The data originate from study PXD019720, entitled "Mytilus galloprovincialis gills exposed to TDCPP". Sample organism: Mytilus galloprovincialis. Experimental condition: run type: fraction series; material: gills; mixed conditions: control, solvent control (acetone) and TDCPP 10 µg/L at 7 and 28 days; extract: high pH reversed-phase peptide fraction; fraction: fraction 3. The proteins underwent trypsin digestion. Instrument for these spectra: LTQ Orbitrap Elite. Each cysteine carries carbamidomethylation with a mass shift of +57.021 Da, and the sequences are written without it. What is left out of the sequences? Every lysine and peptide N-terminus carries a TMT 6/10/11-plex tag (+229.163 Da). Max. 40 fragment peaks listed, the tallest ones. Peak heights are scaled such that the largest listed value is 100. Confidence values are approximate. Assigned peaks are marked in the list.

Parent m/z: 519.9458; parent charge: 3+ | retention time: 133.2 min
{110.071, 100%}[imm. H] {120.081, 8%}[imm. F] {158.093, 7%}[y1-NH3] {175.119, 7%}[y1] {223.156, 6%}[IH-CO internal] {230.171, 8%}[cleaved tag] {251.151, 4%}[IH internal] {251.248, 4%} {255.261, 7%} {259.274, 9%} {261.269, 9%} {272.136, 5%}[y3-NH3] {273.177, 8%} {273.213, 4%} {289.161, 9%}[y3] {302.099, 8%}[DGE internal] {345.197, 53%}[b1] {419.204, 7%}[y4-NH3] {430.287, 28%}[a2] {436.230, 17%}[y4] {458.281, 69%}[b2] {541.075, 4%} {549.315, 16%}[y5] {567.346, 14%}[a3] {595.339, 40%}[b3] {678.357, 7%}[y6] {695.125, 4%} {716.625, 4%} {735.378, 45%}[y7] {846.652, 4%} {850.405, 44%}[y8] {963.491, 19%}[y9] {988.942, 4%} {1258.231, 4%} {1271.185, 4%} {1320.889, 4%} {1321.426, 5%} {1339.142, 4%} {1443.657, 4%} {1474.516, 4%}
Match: DIHLDGELFGGR [99%]
Monoisotopic mass: 1556.8150 Da | Error: +0.4 ppm | Taxon: Mytilus galloprovincialis | Measured neutral mass: 1556.816 Da | Residues whose order the peaks leave open: none